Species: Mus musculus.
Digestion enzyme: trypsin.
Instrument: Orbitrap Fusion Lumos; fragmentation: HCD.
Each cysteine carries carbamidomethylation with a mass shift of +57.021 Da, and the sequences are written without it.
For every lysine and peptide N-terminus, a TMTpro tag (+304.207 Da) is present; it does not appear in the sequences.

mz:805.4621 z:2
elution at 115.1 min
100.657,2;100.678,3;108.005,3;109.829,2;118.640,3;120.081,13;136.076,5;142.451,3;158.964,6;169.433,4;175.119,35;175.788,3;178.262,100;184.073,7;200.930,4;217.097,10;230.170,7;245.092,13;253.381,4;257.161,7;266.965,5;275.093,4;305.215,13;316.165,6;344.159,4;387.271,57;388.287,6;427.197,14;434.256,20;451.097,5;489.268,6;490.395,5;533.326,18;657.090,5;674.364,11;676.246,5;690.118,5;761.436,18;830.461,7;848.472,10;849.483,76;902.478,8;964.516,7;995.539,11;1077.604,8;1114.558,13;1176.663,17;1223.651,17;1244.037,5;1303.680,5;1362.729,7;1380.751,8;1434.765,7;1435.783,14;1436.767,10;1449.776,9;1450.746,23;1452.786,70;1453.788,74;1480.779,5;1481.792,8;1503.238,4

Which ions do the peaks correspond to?
immonium F 120.08, y1 175.12, y2-NH3 257.16, cleaved tag 305.22, y3 387.27, b1 434.26, int FLDL 489.27, b2 533.33, b4 761.44, b5-H2O 830.46, b5 848.47, y7 849.48, y8 964.52, b6 995.54, y9 1077.60, y10 1176.66, b8 1223.65

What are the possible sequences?
1. EVLDSFLDLVR, confident, 99%

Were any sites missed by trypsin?
None were missed.

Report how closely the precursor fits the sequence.
The mass error is +3.0 ppm, as the calculated m/z is 805.4597.

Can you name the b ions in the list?
b1, b2, b4, b5, b6 and b8.